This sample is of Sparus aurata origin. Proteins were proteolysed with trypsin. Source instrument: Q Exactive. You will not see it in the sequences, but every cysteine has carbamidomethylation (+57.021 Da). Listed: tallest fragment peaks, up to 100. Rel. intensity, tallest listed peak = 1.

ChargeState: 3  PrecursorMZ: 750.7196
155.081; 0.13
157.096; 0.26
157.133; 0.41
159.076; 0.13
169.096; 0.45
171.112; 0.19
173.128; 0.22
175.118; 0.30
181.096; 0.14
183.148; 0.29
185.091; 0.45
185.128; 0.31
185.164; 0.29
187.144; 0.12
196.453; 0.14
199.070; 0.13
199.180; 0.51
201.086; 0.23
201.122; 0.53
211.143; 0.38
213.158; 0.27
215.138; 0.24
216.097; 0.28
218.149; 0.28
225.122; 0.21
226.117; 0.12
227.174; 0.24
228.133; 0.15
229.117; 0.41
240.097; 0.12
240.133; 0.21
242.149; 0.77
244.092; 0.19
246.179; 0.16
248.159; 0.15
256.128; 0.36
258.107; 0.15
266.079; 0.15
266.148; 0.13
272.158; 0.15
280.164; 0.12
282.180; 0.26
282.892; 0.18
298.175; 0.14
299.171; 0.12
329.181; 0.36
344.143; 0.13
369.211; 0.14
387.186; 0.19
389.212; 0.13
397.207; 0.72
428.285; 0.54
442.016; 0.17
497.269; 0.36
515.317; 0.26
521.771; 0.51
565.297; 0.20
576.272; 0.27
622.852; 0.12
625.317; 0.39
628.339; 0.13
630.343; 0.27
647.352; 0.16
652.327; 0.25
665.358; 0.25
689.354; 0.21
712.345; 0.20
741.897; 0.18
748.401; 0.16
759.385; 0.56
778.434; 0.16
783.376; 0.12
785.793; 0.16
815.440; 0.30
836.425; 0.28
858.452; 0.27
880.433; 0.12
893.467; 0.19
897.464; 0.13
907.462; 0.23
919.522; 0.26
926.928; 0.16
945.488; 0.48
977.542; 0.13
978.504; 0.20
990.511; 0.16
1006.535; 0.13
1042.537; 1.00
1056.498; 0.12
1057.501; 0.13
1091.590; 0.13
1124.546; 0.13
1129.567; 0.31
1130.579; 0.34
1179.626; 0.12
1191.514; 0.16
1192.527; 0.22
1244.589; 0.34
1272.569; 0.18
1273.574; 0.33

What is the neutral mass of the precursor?
2249.137 Da, found by subtracting 1.00728 from the m/z and multiplying the difference by 3.

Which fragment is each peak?
218.149 is y2 | 428.285 is y4 | 515.317 is y5 | 630.343 is y6 | 759.385 is y7 | 858.452 is y8 | 945.488 is y9 | 1042.537 is y10 | 521.771 is y10²⁺ | 1129.567 is y11 | 1244.589 is y12 | 242.149 is b2 | 329.181 is b3 | 497.269 is b5 | 665.358 is b7 | 893.467 is b9 | 201.122 is y2-NH3 | 225.122 is b2-NH3 | 647.352 is b7-H2O | 240.133 is int. APA | 256.128 is int. SPA | 266.148 is int. PAP | 280.164 is int. SPL-H2O | 282.180 is int. PAL | 298.175 is int. SPL | 344.143 is int. DLD | 369.211 is int. SPLA | 397.207 is int. PALD | 565.297 is int. PAPALD | 625.317 is int. PALDLD | 1130.579 is y11+i

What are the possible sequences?
IQSPAPALDLDSPSVEDSPLAK (99%)

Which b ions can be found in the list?
b2, b3, b5, b7 and b9.

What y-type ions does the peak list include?
y2, y4, y5, y6, y7, y8, y9, y10, y11 and y12.

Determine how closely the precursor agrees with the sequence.
Computed m/z 750.7215, giving -2.5 ppm error.